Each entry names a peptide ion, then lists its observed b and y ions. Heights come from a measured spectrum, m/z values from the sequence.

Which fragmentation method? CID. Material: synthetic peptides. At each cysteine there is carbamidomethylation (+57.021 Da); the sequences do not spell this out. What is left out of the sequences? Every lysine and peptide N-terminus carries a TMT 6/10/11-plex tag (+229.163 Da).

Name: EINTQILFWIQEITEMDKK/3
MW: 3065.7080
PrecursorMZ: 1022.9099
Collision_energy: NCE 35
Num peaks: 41
359.213 15 b1
367.270 72 y2++
376.276 41 y1
424.784 8 y3++
472.297 18 b2
490.304 15 y4++
586.340 23 b3
605.349 21 y6++
661.891 18 y7++
687.387 33 b4
726.413 10 y8++
733.534 59 y2
790.442 31 y9++
815.446 67 b5
846.984 33 y10++
848.561 28 y3
928.530 100 b6
940.024 33 y11++
979.601 87 y4
1013.558 67 y12++
1041.614 69 b7
1070.100 26 y13++
1108.644 26 y5
1126.642 36 y14++
1188.683 77 b8
1190.671 13 y15++
1209.691 62 y6
1241.195 18 y16++
1298.216 46 y17++
1322.775 26 y7
1346.227 13 b18++
1354.759 36 y18++
1374.762 46 b9
1451.818 23 y8
1487.846 51 b10
1579.877 23 y9
1615.905 8 b11
1692.961 10 y10
1744.947 10 b12
1858.031 5 b13
1879.040 8 y11

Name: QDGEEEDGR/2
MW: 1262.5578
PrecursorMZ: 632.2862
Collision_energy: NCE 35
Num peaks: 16
232.140 53 y2
238.609 7 y4++
347.167 20 y3
358.229 7 b1
473.256 87 b2
476.210 13 y4
530.277 20 b3
605.253 100 y5
659.320 40 b4
734.295 40 y6
788.362 33 b5
791.317 40 y7
906.344 27 y8
917.405 20 b6
1032.432 100 b7
1089.453 20 b8

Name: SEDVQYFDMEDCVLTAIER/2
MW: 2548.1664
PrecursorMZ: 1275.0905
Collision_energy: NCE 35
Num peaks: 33
417.246 2 y3
446.245 10 b2
488.283 5 y4
561.272 75 b3
589.330 8 y5
660.340 21 b4
702.414 10 y6
788.399 43 b5
799.863 3 y13++
801.483 7 y7
881.395 2 y14++
945.424 7 y15++
951.462 37 b6
961.514 85 y8
994.958 3 y16++
1052.472 5 y17++
1076.541 24 y9
1098.531 25 b7
1116.993 6 y18++
1205.583 14 y10
1213.557 100 b8
1336.624 100 y11
1344.598 13 b9
1451.651 28 y12
1473.641 17 b10
1588.667 60 b11
1598.719 33 y13
1748.698 5 b12
1761.782 30 y14
1847.766 7 b13
1889.841 14 y15
1960.851 8 b14
1988.909 30 y16

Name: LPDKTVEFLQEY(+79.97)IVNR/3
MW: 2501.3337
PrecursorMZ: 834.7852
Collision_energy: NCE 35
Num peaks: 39
289.162 10 y2
343.254 44 b1
372.676 4 y5++
388.230 7 y3
440.307 3 b2
456.800 14 b4++
501.314 11 y4
507.323 18 b5++
555.334 55 b3
556.858 36 b6++
557.768 18 y8++
621.379 72 b7++
631.302 5 y9++
694.913 48 b8++
695.824 35 y10++
744.344 50 y5
745.358 23 y11++
751.455 51 b9++
815.484 66 b10++
873.387 13 y6
880.006 21 b11++
912.592 6 b4
974.511 90 y13++
1001.445 30 y7
1013.640 7 b5
1032.024 31 y14++
1058.063 24 b13++
1080.551 100 y15++
1107.597 20 b14++
1112.708 6 b6
1114.529 25 y8
1164.618 30 b15++
1241.751 6 b7
1261.598 17 y9
1388.819 4 b8
1390.640 7 y10
1489.709 5 y11
1501.903 5 b9
1590.756 2 y12

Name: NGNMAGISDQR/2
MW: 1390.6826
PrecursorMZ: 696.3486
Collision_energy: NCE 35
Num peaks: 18
303.178 51 y2
344.213 2 b1
401.235 1 b2
505.237 2 y4
515.278 4 b3
618.321 4 y5
646.318 8 b4
675.342 7 y6
717.355 7 b5
746.379 5 y7
774.377 6 b6
877.420 3 y8
887.461 11 b7
974.493 4 b8
991.463 2 y9
1048.484 4 y10
1089.520 100 b9
1217.578 4 b10

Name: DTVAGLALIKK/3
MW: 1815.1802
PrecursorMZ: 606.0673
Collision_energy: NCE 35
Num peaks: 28
188.642 3 y1++
345.197 33 b1
367.270 18 y2++
376.276 52 y1
423.812 44 y3++
446.245 25 b2
480.355 57 y4++
515.873 47 y5++
545.313 34 b3
572.415 19 y6++
600.926 21 y7++
616.350 21 b4
636.444 84 y8++
673.372 48 b5
685.979 40 y9++
720.963 90 b10++
733.534 65 y2
736.502 100 y10++
786.456 35 b6
846.618 34 y3
857.493 49 b7
959.702 21 y4
970.577 28 b8
1030.739 14 y5
1083.661 13 b9
1143.823 3 y6
1200.844 5 y7
1271.881 4 y8

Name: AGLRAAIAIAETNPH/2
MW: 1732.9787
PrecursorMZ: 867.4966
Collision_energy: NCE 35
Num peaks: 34
253.130 8 y2
301.207 2 b1
358.229 3 b2
441.790 2 b7++
468.220 7 y4
471.313 1 b3
533.850 3 b9++
569.369 9 b10++
597.263 6 y5
627.414 2 b4
632.344 3 y12++
633.890 7 b11++
668.300 13 y6
684.414 19 b12++
688.886 2 y13++
717.397 2 y14++
741.435 100 b13++
769.488 8 b6
781.384 12 y7
789.962 41 b14++
852.421 9 y8
882.572 7 b7
953.609 8 b8
965.505 4 y9
1036.542 2 y10
1066.693 24 b9
1107.579 2 y11
1137.731 15 b10
1263.680 1 y12
1266.773 23 b11
1367.821 9 b12
1433.786 2 y14
1481.864 60 b13
1578.917 8 b14

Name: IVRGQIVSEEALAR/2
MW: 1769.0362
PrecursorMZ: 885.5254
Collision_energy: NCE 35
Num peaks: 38
343.254 24 b1
359.240 4 y3
388.201 3 y7++
430.277 40 y4
437.735 5 y8++
442.323 13 b2
494.277 3 y9++
498.332 10 b7++
541.848 6 b8++
558.306 1 y10++
559.320 35 y5
586.817 10 y11++
598.424 24 b3
606.369 14 b9++
655.445 12 b4
664.868 13 y12++
670.890 81 b10++
688.362 4 y6
706.409 100 b11++
714.402 21 y13++
762.951 47 b12++
775.394 17 y7
783.504 15 b5
798.470 60 b13++
874.463 9 y8
896.588 5 b6
987.547 12 y9
995.656 17 b7
1082.688 5 b8
1115.605 6 y10
1172.627 59 y11
1211.731 45 b9
1328.728 3 y12
1340.774 46 b10
1411.811 14 b11
1427.797 1 y13
1524.895 9 b12
1595.932 31 b13

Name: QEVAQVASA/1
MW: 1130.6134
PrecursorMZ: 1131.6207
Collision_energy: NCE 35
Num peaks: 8
358.229 4 b1
487.271 18 b2
586.340 24 b3
657.377 23 b4
785.435 77 b5
884.504 100 b6
955.541 78 b7
1042.573 41 b8

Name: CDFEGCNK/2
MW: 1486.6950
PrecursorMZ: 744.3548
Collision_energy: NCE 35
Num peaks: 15
376.276 18 y1
390.201 18 b1
490.319 10 y2
505.228 100 b2
549.758 22 y7++
650.349 11 y3
652.296 17 b3
707.371 70 y4
781.339 49 b4
836.413 19 y5
838.360 9 b5
983.482 99 y6
998.391 10 b6
1098.509 23 y7
1112.434 14 b7

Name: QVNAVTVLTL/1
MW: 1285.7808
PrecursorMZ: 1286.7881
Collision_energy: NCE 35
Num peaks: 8
457.297 5 b2
571.340 13 b3
642.377 23 b4
741.446 52 b5
842.493 40 b6
941.562 68 b7
1054.646 100 b8
1155.693 57 b9

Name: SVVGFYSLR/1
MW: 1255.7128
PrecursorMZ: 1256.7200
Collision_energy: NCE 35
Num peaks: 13
375.235 1 y3
416.271 22 b2
515.339 37 b3
538.298 4 y4
572.361 41 b4
685.367 3 y5
719.429 76 b5
742.388 9 y6
841.457 8 y7
882.492 85 b6
940.525 8 y8
969.524 100 b7
1082.608 65 b8

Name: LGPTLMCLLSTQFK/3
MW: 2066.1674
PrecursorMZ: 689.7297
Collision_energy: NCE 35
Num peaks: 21
326.205 1 y3++
343.254 5 b1
376.276 49 y1
476.787 5 y6++
497.328 3 b3
523.344 100 y2
533.329 4 y7++
613.344 3 y8++
651.403 24 y3
678.865 5 y9++
711.460 4 b5
735.406 3 y10++
752.450 10 y4
839.482 15 y5
842.501 9 b6
862.967 3 y13++
952.567 3 y6
1002.531 5 b7
1115.615 11 b8
1228.699 6 b9
1315.732 3 b10